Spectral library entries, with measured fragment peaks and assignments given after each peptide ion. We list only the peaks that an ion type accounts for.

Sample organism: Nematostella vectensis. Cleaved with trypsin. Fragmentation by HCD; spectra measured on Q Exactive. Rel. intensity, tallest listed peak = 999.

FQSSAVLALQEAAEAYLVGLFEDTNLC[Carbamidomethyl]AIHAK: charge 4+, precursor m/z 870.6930
240.098	125	int(QE-H2O)
242.149	314	int(LQ)
249.159	97	int(YL-CO)
258.108	385	int(QE)
272.124	328	int(EAA)
276.134	574	b2
277.155	136	int(YL)
313.188	146	int(ALQ)
329.145	202	int(QEA)
329.182	260	int(TNL)
345.176	140	int(SSAV)
348.191	158	int(AYL)
355.207	550	y3
363.165	105	b3
364.151	156	int(EAY)
371.192	207	int(LQE)
442.229	161	int(ALQE)
468.294	175	y4
477.235	120	int(EAYL)
539.332	196	y5
602.298	168	b6-H2O
603.284	106	b6-NH3
620.304	418	b6
699.360	316	y6
709.840	165	y12(2+)
710.341	190	y12(2+) isotope
715.380	136	b7-H2O
716.369	131	b7-NH3
733.384	379	b7
766.381	117	y13(2+)
786.411	296	b8-H2O
794.891	417	y14(2+)
795.394	480	y14(2+) isotope
804.424	716	b8
812.441	236	y7
844.424	400	y15(2+)
899.488	164	b9-H2O
900.968	218	y16(2+)
901.472	288	y16(2+) isotope
917.511	163	b9
926.496	191	y8
982.496	290	y17(2+)
1018.024	178	y18(2+)
1018.526	304	y18(2+) isotope
1027.543	320	y9
1082.542	143	y19(2+)
1118.064	179	y20(2+)
1118.568	273	y20(2+) isotope
1142.562	357	y10
1144.566	103	y21-H2O(2+)
1153.574	183	y21(2+)
1218.099	138	y22(2+)
1271.604	511	y11
1418.675	686	y12
1531.767	170	y13
1532.766	193	y13 isotope
1588.780	999	y14
1687.836	316	y15
1800.929	116	y16
1801.925	154	y16 isotope
P(correct): 0.99

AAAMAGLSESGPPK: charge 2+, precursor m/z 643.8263
102.055	212	imm. E
104.053	292	imm. M
115.087	69	a2
129.102	846	y1-H2O
143.081	475	b2
147.113	247	y1
186.124	93	a3
214.118	999	b3
226.155	380	y2-H2O
244.165	65	y2
260.106	84	int(MAG)
274.122	358	int(AAM)
331.143	315	int(AMAG)
341.217	368	y3
345.158	284	b4
398.239	81	y4
701.349	457	y7
871.450	692	y9
942.483	655	y10
P(correct): 0.99